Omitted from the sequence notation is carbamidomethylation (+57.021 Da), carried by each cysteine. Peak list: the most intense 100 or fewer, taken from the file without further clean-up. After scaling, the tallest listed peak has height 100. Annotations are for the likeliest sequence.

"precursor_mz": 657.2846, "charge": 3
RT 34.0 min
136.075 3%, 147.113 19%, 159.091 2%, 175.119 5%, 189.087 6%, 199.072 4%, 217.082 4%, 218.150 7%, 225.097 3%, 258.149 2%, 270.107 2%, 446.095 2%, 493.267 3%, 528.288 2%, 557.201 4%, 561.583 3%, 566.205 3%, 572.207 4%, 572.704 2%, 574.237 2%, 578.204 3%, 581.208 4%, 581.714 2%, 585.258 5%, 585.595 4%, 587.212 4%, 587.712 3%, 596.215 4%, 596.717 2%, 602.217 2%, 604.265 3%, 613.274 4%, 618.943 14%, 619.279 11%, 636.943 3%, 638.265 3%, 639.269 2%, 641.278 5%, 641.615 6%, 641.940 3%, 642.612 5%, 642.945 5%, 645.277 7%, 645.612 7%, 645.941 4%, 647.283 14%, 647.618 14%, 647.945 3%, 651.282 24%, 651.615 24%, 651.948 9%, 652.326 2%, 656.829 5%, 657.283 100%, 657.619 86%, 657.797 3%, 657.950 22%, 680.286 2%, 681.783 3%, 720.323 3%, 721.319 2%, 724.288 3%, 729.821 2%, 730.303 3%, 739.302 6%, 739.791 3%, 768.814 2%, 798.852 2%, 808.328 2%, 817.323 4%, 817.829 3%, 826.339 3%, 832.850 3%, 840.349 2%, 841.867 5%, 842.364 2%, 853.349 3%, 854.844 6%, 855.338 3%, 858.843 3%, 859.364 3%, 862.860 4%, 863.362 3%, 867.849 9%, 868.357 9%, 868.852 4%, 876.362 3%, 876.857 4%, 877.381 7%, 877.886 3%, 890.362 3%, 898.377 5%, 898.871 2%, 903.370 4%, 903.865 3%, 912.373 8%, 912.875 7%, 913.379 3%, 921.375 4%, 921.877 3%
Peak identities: -
Sequence: none found
Precursor neutral mass: 1968.832 Da

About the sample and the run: Species: Homo sapiens. Digestion enzyme: trypsin. Instrument | Q Exactive HF.